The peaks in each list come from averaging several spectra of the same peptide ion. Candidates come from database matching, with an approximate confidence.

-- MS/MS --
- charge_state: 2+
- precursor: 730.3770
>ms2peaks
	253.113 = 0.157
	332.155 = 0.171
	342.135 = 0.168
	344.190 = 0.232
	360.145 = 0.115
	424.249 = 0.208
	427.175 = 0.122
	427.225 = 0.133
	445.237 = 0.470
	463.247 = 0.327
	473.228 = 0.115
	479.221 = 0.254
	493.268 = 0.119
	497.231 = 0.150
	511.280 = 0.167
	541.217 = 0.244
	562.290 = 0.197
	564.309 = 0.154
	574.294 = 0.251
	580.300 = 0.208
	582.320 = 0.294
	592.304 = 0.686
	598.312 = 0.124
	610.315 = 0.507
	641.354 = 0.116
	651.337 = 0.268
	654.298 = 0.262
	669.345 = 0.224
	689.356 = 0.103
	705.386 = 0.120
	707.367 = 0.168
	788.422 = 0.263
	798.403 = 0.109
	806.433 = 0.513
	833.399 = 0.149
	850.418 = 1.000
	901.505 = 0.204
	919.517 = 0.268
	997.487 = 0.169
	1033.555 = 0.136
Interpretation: ITFTFPVINSSAY [very high, 99%]
PTMs: none; Matched intensity: 73%
Annotated peaks: 253.11 -> y2, 344.19 -> b3-18, 360.15 -> int NSSA, 424.25 -> int PVIN, 427.18 -> y4, 445.24 -> b4-18, 463.25 -> b4, 497.23 -> int TFTF, 511.28 -> int PVINS, 541.22 -> y5, 582.32 -> a5, 592.30 -> b5-18, 598.31 -> int PVINSS, 610.32 -> b5, 654.30 -> y6, 689.36 -> b6-18, 707.37 -> b6, 788.42 -> b7-18, 806.43 -> b7, 833.40 -> y8-17, 850.42 -> y8, 901.51 -> b8-18, 919.52 -> b8, 997.49 -> y9, 1033.56 -> b9

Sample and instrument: The sample material stems from Zea mays. Peptide fragmentation: CID.